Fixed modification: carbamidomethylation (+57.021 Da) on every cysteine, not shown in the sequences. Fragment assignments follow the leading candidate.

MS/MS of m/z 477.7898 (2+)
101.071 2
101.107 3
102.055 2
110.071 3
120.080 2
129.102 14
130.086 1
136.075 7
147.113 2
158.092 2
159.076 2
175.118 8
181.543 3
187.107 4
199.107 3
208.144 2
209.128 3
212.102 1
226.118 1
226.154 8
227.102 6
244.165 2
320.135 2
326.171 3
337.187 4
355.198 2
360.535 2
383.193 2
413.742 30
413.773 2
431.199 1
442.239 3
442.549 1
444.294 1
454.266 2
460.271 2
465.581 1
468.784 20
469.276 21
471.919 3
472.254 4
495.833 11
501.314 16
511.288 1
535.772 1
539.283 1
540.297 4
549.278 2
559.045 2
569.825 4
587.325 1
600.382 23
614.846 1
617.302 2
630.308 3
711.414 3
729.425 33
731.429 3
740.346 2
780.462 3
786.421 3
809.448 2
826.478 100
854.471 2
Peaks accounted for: y8 (826.478), y7 (729.425), y8²⁺ (413.742), y6 (600.382), prec-NH3²⁺ (469.276), prec-H2O²⁺ (468.784), y5 (501.314), b2 (226.154), y1 (175.118), int PE (227.102), b3-H2O (337.187), int PEV (326.171), y7-H2O (711.414), b2-NH3 (209.128), int PE-CO (199.107), b8 (780.462), a1 (101.107), b4 (454.266), b3 (355.198), E immonium (102.055), y8-NH3 (809.448), b2-H2O (208.144), y1-NH3 (158.092), int PEVG (383.193), int PEVGGV (539.283), y4 (444.294), b5 (511.288)
Peptide matches:
* KPEVGGVIR - near certain
Modified residues: none | Formula: C42H75N13O12 | Monoisotopic mass: 953.5658 Da | Mass error: -0.8 ppm | Cleavages seen: 6 of 8 | Protein: Large ribosomal subunit protein uL11m (MRPL11, Q9Y3B7) | Precursor neutral mass: 953.565 Da

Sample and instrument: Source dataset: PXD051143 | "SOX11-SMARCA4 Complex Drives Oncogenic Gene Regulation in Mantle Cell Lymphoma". Species: Homo sapiens. Recorded for this sample: strain: JVM2; material: nuclear protein extract; genotype: BioID2-SOX11 fusion; treatment: doxycycline 0.1 ug/mL and biotin 50 uM; time: 24 h; extract: streptavidin pull-down of biotinylated proteins. Cleavage enzyme: trypsin. The measurements used Orbitrap Fusion Lumos as the mass spectrometer and HCD for fragmentation.